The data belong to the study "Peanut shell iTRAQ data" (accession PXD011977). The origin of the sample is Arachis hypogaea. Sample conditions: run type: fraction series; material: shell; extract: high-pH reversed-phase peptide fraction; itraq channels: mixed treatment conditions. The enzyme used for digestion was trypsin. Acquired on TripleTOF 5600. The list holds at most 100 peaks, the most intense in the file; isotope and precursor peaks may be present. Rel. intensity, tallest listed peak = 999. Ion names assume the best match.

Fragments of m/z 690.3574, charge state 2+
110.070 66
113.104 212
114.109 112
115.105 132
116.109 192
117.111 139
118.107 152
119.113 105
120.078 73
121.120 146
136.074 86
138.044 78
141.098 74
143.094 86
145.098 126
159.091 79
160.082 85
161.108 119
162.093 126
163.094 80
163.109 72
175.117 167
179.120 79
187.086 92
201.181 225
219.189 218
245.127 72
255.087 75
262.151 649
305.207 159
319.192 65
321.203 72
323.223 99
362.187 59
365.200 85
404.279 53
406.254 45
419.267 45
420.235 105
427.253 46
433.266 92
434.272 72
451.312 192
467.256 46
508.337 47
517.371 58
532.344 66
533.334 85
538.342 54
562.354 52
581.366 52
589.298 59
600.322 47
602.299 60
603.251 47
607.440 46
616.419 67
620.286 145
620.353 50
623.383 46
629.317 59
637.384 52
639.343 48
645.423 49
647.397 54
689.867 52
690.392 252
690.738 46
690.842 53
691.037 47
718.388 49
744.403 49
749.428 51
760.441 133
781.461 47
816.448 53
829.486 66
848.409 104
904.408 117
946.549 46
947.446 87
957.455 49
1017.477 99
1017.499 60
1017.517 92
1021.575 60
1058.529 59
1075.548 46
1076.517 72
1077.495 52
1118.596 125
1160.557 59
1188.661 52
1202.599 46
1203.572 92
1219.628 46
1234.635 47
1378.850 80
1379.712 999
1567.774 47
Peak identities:
175.117 → y1 +R
262.151 → y2 +S
620.286 → y5 +WGN[Deamidated]
947.446 → y8 +VLD
433.266 → b1 +[iTRAQ8plex]-Q
532.344 → b2 +V
645.423 → b3 +L
760.441 → b4 +D
1118.596 → b7 +WGN[Deamidated]
245.127 → y2-NH3
603.251 → y5-NH3
1379.712 → parent
159.091 → immonium W
113.104 → reporter ion
114.109 → reporter ion
115.105 → reporter ion
116.109 → reporter ion
117.111 → reporter ion
118.107 → reporter ion
119.113 → reporter ion
121.120 → reporter ion
Shortlist:
1. [iTRAQ8plex]-QVLDWGN[Deamidated]SR	very strong, 99%
Monoisotopic mass: 1378.7148 Da; Error: -10.5 ppm; Share of listed intensity explained: 40%; Neutral mass: 1378.700 Da